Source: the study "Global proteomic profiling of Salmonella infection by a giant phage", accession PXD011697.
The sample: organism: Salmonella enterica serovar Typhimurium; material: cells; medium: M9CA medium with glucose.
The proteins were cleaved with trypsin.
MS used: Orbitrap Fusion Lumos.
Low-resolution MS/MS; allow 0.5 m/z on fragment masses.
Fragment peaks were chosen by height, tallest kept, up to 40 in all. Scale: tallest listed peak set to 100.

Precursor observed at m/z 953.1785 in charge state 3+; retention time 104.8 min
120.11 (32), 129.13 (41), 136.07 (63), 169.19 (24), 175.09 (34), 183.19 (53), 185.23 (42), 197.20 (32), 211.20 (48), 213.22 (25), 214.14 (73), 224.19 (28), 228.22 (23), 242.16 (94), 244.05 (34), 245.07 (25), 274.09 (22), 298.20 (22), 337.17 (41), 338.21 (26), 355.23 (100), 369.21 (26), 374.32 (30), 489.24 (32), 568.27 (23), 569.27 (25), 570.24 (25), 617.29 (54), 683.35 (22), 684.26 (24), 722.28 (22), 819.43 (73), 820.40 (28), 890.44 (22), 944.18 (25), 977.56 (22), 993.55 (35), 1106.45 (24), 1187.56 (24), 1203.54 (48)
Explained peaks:
175.09	y1+
993.55	y9+
684.26	y12++
944.18	y16++
242.16	b2+
355.23	b3+
224.19	b2-H2O+
337.17	b3-H2O+
214.14	a2+
1187.56	a10+
1203.54	y20++ or y11+
136.07	imm. Y
Peptide call: QLLPIYDKPM[Oxidation]IYYPLSTLM[Dioxidation]LAGIR
Match confidence: 0.40
Neutral mass: 2856.514 Da